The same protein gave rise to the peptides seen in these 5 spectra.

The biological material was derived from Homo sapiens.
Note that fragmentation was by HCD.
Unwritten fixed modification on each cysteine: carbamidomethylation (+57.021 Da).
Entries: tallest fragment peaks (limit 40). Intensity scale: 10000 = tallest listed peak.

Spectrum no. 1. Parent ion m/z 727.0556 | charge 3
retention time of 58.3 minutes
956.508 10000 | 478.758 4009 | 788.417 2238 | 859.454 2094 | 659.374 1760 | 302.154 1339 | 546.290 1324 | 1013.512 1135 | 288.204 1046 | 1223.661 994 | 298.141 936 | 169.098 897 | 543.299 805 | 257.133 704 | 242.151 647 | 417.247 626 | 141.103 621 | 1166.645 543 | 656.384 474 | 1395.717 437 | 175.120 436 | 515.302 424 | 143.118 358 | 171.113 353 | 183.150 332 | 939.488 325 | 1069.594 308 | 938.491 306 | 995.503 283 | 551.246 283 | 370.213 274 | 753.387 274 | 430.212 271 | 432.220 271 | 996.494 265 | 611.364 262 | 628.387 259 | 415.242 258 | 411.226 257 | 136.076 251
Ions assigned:
- 141.10: internal PA-CO
- 143.12: a2
- 169.10: internal PA
- 171.11: b2
- 175.12: y1
- 242.15: internal LQ
- 288.20: y2
- 298.14: internal PAE
- 302.15: b3
- 411.23: internal LPAE
- 415.24: b4
- 417.25: y3
- 478.76: y8 2+
- 515.30: a6
- 543.30: b6
- 546.29: y4
- 628.39: a7
- 656.38: b7
- 659.37: y5
- 753.39: y14-H2O 2+
- 788.42: y6
- 859.45: y7
- 956.51: y8
- 995.50: b11-H2O
- 996.49: b11-NH3
- 1013.51: b11
- 1069.59: y9
- 1166.65: y10
- 1395.72: y13
First choice: GLMLGALQGDGPLPAELEELR
Confidence in the match: 99%
Other candidates: -

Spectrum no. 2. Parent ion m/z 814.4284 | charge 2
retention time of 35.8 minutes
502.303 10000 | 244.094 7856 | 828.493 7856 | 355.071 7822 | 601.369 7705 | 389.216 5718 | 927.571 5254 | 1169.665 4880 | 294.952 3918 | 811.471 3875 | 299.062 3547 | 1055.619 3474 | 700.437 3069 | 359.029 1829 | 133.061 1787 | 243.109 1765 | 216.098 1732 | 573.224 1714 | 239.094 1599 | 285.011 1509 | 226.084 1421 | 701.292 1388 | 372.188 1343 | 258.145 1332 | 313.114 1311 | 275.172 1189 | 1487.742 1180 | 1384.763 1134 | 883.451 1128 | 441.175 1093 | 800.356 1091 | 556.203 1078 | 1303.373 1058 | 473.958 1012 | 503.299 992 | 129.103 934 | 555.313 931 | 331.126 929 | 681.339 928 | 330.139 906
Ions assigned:
- 129.10: y1-H2O
- 216.10: a2
- 226.08: b2-H2O
- 243.11: internal QN
- 244.09: b2
- 258.15: y2-NH3
- 275.17: y2
- 313.11: b3-H2O
- 330.14: internal SQN
- 331.13: b3
- 372.19: y3-NH3
- 389.22: y3
- 441.18: b4-H2O
- 502.30: y4
- 556.20: b5-NH3
- 573.22: b5
- 601.37: y5
- 700.44: y6
- 701.29: b6
- 800.36: b7
- 811.47: y7-NH3
- 828.49: y7
- 927.57: y8
- 1055.62: y9
- 1169.67: y10
- 1384.76: y12
First choice: DQSQNQVQVVLNQK
Confidence in the match: 99%
Other candidates: -

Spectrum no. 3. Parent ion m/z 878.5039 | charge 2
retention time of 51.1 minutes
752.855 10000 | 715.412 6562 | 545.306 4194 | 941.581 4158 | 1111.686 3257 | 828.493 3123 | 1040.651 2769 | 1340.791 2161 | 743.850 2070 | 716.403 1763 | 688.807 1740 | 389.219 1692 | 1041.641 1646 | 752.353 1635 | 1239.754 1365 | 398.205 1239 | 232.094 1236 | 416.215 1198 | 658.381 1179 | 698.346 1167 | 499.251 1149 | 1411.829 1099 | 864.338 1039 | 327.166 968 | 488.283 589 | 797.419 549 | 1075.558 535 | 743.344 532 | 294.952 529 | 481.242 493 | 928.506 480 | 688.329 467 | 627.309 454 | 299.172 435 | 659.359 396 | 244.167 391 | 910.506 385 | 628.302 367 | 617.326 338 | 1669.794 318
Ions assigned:
- 232.09: b3
- 299.17: internal QAV
- 327.17: b4-H2O
- 389.22: y4
- 398.21: b5-H2O
- 416.22: b5
- 488.28: y5
- 499.25: b6-H2O
- 545.31: y6
- 627.31: b7-H2O
- 628.30: b7-NH3
- 698.35: b8-H2O
- 715.41: y8
- 797.42: b9-H2O
- 828.49: y9
- 910.51: b10-H2O
- 928.51: b10
- 941.58: y10
- 1040.65: y11
- 1111.69: y12
- 1239.75: y13
- 1340.79: y14
- 1411.83: y15
First choice: SGSLATQAVLLGIGVGNAK
Confidence in the match: 99%
Other candidates: -

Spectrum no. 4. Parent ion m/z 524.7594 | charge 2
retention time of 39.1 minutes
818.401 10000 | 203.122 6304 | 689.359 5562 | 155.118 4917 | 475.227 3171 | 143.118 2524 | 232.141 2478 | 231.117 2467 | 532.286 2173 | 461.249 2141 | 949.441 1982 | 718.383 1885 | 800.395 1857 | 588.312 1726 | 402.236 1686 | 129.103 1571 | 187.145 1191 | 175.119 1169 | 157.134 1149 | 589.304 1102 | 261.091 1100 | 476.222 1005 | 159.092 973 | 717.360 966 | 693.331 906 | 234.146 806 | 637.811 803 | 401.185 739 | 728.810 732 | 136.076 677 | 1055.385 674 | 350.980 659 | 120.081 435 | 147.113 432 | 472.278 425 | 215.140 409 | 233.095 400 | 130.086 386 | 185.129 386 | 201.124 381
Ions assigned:
- 175.12: y1
- 187.15: internal TL-CO
- 203.12: a2
- 215.14: internal TL
- 231.12: b2
- 232.14: y2
- 233.10: internal ME-CO
- 261.09: internal ME
- 475.23: y4
- 588.31: y5
- 689.36: y6
- 800.40: y7-H2O
- 818.40: y7
- 949.44: y8
First choice: VMETLNEGR
Confidence in the match: 99%
Other candidates: -

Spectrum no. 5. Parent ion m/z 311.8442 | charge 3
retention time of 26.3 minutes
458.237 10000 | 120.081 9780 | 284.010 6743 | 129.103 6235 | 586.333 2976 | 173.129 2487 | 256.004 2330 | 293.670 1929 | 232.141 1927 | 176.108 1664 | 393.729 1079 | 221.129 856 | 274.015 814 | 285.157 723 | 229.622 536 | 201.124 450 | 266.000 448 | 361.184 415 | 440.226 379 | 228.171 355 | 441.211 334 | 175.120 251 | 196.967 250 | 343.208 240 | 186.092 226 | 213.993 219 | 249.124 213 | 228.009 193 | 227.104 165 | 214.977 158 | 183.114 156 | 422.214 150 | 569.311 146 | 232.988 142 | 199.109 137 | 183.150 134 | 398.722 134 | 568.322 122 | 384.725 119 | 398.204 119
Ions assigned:
- 120.08: F immonium
- 173.13: internal TV-CO
- 175.12: y1
- 183.11: internal TV-H2O
- 199.11: internal PE-CO
- 201.12: internal TV
- 221.13: a2
- 227.10: internal PE
- 228.17: internal VK
- 229.62: y4 2+
- 232.14: y2
- 249.12: b2
- 285.16: y5-NH3 2+
- 293.67: y5 2+
- 343.21: y6 2+
- 361.18: y3
- 384.73: y7-H2O 2+
- 393.73: y7 2+
- 440.23: y4-H2O
- 441.21: y4-NH3
- 458.24: y4
- 568.32: y5-H2O
- 569.31: y5-NH3
- 586.33: y5
First choice: FTVKPEGR
Confidence in the match: 99%
Other candidates: -

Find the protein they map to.
RUS family member 1 (RUSF1, Q96GQ5).

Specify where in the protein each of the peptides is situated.
FTVKPEGR (48-55), SGSLATQAVLLGIGVGNAK (107-125), VMETLNEGR (283-291), DQSQNQVQVVLNQK (359-372), GLMLGALQGDGPLPAELEELR (385-405).

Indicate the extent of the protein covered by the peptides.
The coverage comes to 71 of 468 residues, or 15%.